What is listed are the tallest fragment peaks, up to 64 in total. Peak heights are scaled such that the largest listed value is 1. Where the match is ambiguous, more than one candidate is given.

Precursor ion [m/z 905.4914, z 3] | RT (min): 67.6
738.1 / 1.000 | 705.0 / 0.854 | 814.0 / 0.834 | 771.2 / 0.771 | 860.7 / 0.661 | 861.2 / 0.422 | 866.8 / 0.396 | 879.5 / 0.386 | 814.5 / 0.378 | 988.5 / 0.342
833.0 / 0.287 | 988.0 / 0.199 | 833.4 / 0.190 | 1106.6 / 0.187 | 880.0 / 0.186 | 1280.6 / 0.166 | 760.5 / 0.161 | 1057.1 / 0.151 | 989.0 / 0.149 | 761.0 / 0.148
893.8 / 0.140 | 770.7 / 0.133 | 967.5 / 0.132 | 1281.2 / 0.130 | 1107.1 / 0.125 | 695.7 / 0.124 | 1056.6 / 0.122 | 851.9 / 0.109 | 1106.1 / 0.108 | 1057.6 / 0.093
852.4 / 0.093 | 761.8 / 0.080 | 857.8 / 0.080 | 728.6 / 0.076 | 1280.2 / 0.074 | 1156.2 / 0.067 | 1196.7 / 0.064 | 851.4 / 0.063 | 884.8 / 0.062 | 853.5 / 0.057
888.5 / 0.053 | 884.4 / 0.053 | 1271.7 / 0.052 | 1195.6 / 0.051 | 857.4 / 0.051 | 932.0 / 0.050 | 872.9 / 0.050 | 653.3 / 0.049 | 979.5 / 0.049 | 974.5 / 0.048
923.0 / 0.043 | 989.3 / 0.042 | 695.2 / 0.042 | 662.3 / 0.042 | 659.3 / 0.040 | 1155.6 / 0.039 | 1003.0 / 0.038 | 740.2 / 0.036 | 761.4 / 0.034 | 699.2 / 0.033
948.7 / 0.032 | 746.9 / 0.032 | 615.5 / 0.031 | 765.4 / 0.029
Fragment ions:
1195.6: y_12
760.5: b_11(2+)
988.5: b_16(2+)
1056.6: b_17(2+) +H
705.0: b_17(3+)
1106.6: b_18(2+) +V
738.1: b_18(3+)
1155.6: b_19(2+) +V
814.0: b_20(3+) +E
833.0: b_21(3+) +G
866.8: b_22(3+) +T
Peptide: [TMTpro]-AGLTYHGYRPVPGTSLHVVEGTV
Confidence: strong, 90%
Formula: C117[13C]7H193N31[15N]2O35; Calculated mass: 2713.4512 Da; Precursor mass error: +0.4 ppm; Intensity explained: 39%; Cleavages seen: 8 of 22; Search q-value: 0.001; Species: Streptomyces formicae; Residues whose order the peaks leave open: A1-V11, P12-L16

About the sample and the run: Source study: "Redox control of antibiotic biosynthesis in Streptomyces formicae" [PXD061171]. Organism: Streptomyces formicae. Digestion protease: trypsin. Setup: Orbitrap Eclipse, CID. Fragments were measured at unit resolution, so match them within 0.5 m/z.